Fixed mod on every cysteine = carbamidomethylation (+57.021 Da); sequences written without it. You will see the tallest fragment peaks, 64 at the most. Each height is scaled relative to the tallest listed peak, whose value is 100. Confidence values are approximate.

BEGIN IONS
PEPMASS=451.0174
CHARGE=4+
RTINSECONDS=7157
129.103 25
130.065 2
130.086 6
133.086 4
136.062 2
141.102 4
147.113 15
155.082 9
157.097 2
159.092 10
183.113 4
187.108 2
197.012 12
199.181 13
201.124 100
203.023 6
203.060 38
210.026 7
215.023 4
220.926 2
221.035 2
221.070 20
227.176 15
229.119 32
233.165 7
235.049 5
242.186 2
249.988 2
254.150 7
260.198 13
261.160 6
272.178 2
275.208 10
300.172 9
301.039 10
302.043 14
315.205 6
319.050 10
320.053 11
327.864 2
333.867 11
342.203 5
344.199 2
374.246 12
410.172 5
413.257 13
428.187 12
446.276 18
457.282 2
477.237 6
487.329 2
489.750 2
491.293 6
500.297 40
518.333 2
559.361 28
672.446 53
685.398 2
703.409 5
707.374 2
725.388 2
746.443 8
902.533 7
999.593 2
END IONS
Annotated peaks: y1 (147.113) | y2 (275.208) | y4 (518.333) | y6 (746.443) | y8 (902.533) | y9 (999.593) | y9++ (500.297) | y9+++ (333.867) | b2 (227.176) | b3 (374.246) | b4 (487.329) | b6 (703.409) | y1-H2O (129.103) | y1-NH3 (130.086) | y3-NH3++ (187.108) | y9-H2O++ (491.293) | b6-H2O (685.398) | a2 (199.181) | int(VPG) (254.150) | int(FLTD) (477.237)
Peptide: LLFLTDVPGVLDKDKK
Confidence: very strong
Modified residues: none | Theoretical neutral mass: 1800.0397 Da | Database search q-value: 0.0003 | Neutral mass: 1800.040 Da | Order taken from the database: T5-D6, G9-V10, L11-D12, K13-D14

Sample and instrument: The peptides result from digestion with trypsin. Instrument = Q Exactive.